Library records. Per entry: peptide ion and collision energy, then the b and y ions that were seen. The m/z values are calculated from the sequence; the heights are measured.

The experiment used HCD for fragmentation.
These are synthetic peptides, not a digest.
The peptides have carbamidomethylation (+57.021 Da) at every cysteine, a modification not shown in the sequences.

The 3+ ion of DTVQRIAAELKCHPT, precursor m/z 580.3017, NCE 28
120.066: 20 "y1" | 217.082: 90 "b2" | 217.118: 790 "y2" | 300.659: 40 "b5^2" | 321.655: 40 "y5^2" | 354.177: 30 "y3" |
357.201: 30 "b6^2" | 378.197: 210 "y6^2" | 392.719: 40 "b7^2" | 428.238: 30 "b8^2" | 442.718: 30 "y7^2" | 478.237: 40 "y8^2" |
492.759: 40 "b9^2" | 513.755: 10 "y9^2" | 514.208: 90 "y4" | 600.310: 60 "b5" | 642.303: 120 "y5" | 648.348: 30 "y11^2" |
693.364: 30 "b12^2" | 712.377: 130 "y12^2" | 713.394: 50 "b6" | 755.387: 70 "y6" | 761.912: 1000 "y13^2" | 784.431: 60 "b7" |
855.468: 50 "b8" | 884.429: 30 "y7" | 955.467: 40 "y8" | 984.511: 140 "b9" | 1026.504: 20 "y9" | 1097.595: 50 "b10"

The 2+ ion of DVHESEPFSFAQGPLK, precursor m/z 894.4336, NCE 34
147.113: 130 "y1" | 260.197: 30 "y2" | 352.162: 1000 "b3" | 357.250: 200 "y3" | 414.271: 500 "y4" | 481.204: 490 "b4" |
514.720: 10 "b9^2" | 542.330: 150 "y5" | 568.236: 180 "b5" | 613.367: 210 "y6" | 697.279: 210 "b6" | 760.435: 90 "y7" |
787.386: 250 "y14^2" | 794.332: 20 "b7" | 836.920: 20 "y15^2" | 847.467: 110 "y8" | 941.400: 20 "b8" | 994.536: 40 "y9" |
1028.432: 20 "b9" | 1091.588: 460 "y10" | 1220.631: 60 "y11" | 1246.537: 10 "b11" | 1307.663: 170 "y12" | 1436.706: 50 "y13"

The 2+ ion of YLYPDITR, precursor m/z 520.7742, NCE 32
175.119: 40 "y1" | 276.167: 20 "y2" | 277.155: 340 "b2" | 301.169: 240 "y5^2" | 382.701: 90 "y6^2" | 389.251: 190 "y3" |
440.218: 10 "b3" | 504.278: 110 "y4" | 601.330: 1000 "y5" | 764.394: 680 "y6" | 765.382: 200 "b6" | 877.478: 110 "y7"

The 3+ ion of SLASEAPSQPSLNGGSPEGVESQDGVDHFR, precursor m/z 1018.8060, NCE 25
175.119: 20 "y1" | 201.123: 120 "b2" | 272.160: 90 "b3" | 359.193: 30 "b4" | 459.246: 40 "y3" | 488.235: 60 "b5" |
530.744: 20 "y9^2" | 559.272: 150 "b6" | 574.273: 20 "y4" | 595.265: 20 "y10^2" | 673.310: 20 "y12^2" | 730.363: 70 "y6" |
743.357: 10 "b8" | 786.358: 70 "y14^2" | 845.390: 20 "y7" | 871.416: 70 "b9" | 886.895: 20 "y17^2" | 943.917: 40 "y18^2" |
1000.459: 30 "y19^2" | 1043.975: 10 "y20^2" | 1060.481: 30 "y9" | 1092.501: 520 "y21^2" | 1156.531: 30 "y22^2" | 1189.523: 30 "y10" |
1200.047: 40 "y23^2" | 1248.573: 1000 "y24^2" | 1284.091: 230 "y25^2" | 1345.613: 20 "y12" | 1348.613: 60 "y26^2" | 1392.129: 80 "y27^2" |
1427.647: 50 "y28^2" | 1571.708: 20 "y14"

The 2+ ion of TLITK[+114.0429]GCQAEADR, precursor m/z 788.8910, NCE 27
175.119: 70 "y1" | 215.139: 430 "b2" | 290.146: 50 "y2" | 328.223: 120 "b3" | 361.183: 120 "y3" | 429.271: 80 "b4" |
490.226: 80 "y4" | 561.263: 110 "y5" | 574.759: 180 "y9^2" | 625.283: 650 "y10^2" | 671.409: 140 "b5" | 681.825: 570 "y11^2" |
689.321: 90 "y6" | 728.430: 30 "b6" | 738.367: 40 "y12^2" | 849.352: 150 "y7" | 888.461: 20 "b7" | 906.373: 1000 "y8" |
1016.519: 20 "b8" | 1087.556: 30 "b9" | 1148.511: 310 "y9" | 1216.599: 30 "b10" | 1249.559: 520 "y10" | 1287.636: 20 "b11" |
1362.643: 150 "y11" | 1402.663: 30 "b12"

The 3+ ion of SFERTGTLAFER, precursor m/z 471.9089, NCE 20
175.119: 20 "y1" | 226.119: 50 "y3^2" | 235.108: 130 "b2" | 261.637: 90 "y4^2" | 304.162: 60 "y2" | 318.179: 90 "y5^2" |
339.664: 10 "b6^2" | 368.703: 10 "y6^2" | 390.188: 70 "b7^2" | 446.730: 100 "b8^2" | 451.230: 460 "y3" | 482.248: 70 "b9^2" |
520.251: 10 "b4" | 522.267: 560 "y4" | 525.788: 70 "y9^2" | 590.309: 1000 "y10^2" | 635.351: 120 "y5" | 663.844: 90 "y11^2" |
678.321: 40 "b6" | 736.399: 10 "y6" | 779.368: 220 "b7" | 892.452: 90 "b8" | 894.468: 10 "y8" | 963.489: 20 "b9"

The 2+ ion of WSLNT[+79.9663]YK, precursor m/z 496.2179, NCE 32
147.113: 410 "y1" | 274.119: 120 "b2" | 310.176: 460 "y2" | 605.233: 240 "y4" | 718.317: 380 "y5" | 805.349: 1000 "y6"

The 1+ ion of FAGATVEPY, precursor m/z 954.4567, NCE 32
182.081: 460 "y1" | 219.113: 180 "b2" | 276.134: 490 "b3" | 279.134: 1000 "y2" | 347.171: 250 "b4" | 408.177: 30 "y3" |
448.219: 250 "b5" | 547.287: 120 "b6" | 676.330: 60 "b7"

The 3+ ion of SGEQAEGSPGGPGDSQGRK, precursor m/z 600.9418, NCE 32
145.061: 130 "b2" | 274.103: 170 "b3" | 288.167: 20 "y5^2" | 360.235: 30 "y3" | 402.162: 70 "b4" | 422.717: 110 "y8^2" |
451.228: 80 "y9^2" | 473.199: 70 "b5" | 479.739: 50 "y10^2" | 488.294: 20 "y4" | 528.265: 1000 "y11^2" | 571.781: 130 "y12^2" |
575.326: 120 "y5" | 600.292: 380 "y13^2" | 602.242: 20 "b6" | 664.813: 340 "y14^2" | 690.353: 20 "y6" | 700.332: 490 "y15^2" |
747.374: 50 "y7" | 764.361: 90 "y16^2" | 828.882: 20 "y17^2" | 844.427: 100 "y8" | 857.393: 20 "y18^2" | 901.449: 40 "y9" |
958.470: 60 "y10" | 1055.523: 120 "y11" | 1199.576: 20 "y13"